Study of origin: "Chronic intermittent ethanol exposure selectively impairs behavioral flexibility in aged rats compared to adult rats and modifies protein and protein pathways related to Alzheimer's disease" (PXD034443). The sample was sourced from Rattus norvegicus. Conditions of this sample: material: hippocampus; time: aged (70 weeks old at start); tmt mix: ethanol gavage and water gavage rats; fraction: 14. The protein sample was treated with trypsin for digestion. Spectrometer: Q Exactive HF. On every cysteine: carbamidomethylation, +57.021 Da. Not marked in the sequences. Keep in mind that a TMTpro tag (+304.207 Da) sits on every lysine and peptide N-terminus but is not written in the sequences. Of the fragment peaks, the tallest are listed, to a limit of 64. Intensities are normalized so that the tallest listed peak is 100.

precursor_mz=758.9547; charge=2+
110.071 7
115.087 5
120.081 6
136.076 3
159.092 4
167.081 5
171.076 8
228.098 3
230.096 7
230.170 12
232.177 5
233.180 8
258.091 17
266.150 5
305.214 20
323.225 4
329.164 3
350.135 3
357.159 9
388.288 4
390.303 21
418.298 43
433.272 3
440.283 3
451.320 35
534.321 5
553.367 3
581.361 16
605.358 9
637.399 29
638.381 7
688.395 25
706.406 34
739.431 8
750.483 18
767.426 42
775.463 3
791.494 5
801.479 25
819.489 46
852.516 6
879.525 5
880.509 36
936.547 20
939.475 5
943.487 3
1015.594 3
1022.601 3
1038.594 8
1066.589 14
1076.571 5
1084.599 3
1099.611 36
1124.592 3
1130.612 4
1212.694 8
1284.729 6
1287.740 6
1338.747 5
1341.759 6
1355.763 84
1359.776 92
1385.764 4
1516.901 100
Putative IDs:
1. IYGELWK 99%
Molecular formula: C61[13C]14H115N11[15N]4O17 | Calculated monoisotopic mass: 1515.8946 Da | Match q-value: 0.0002 | Neutral mass: 1515.895 Da | Stretches of unproven order: none
Explained peaks: 136.076 (immonium Y); 159.092 (immonium W); 305.214 (whole tag); 350.135 (int YGE); 390.303 (a1); 418.298 (b1); 451.320 (y1); 553.367 (a2); 581.361 (b2); 637.399 (y2); 638.381 (b3); 739.431 (a4); 750.483 (y3); 767.426 (b4); 852.516 (a5); 879.525 (y4); 880.509 (b5); 936.547 (y5); 1038.594 (a6); 1066.589 (b6); 1099.611 (y6); 1516.901 (p)